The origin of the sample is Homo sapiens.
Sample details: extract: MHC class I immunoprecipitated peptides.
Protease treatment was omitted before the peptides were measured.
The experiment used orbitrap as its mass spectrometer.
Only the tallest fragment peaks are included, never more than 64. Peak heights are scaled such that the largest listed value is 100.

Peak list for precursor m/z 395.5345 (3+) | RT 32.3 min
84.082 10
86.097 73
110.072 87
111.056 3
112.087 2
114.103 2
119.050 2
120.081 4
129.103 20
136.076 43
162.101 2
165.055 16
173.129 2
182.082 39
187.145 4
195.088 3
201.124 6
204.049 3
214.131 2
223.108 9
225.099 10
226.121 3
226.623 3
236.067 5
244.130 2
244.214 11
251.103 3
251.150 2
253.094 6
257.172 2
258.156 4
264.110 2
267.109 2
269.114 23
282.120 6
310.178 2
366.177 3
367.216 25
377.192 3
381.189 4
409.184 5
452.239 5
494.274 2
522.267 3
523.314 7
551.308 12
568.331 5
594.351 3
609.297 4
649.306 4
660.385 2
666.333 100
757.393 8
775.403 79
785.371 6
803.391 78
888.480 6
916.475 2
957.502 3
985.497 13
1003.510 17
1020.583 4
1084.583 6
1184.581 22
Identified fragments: y1 +Y 182.082, y2 +S 269.114, b2 +RT 258.156, b4 +HG 452.239, b4²⁺ 226.623, b5 +V 551.308, b6 +D 666.333, b7 +H 803.391, b8 +L 916.475, b9 +S 1003.510, y2-H2O 251.103, b6-NH3 649.306, b9-H2O 985.497, a3 367.216, a5 523.314, a7 775.403, a8 888.480, p 1184.581, int LS-CO 173.129, int HG 195.088, int LS 201.124, int DH-CO 225.099, int HL 251.150, int DH 253.094, int DHL 366.177, int HGVD 409.184, imm(L/I) 86.097, imm(H) 110.072, imm(R-NH3) 112.087, imm(Y) 136.076
ID: RTHGVDHLSY (prob. 0.99)
Mods: none
Chemical formula: C51H77N17O16
Precursor error: +7.0 ppm
Share of listed intensity explained: 81%
Bond coverage: 7 of 9
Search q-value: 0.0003
Protein: Protein mono-ADP-ribosyltransferase PARP12 (PARP12, Q9H0J9)
Location: 128-137
Residues the ladder does not order: R1-T2, H3-G4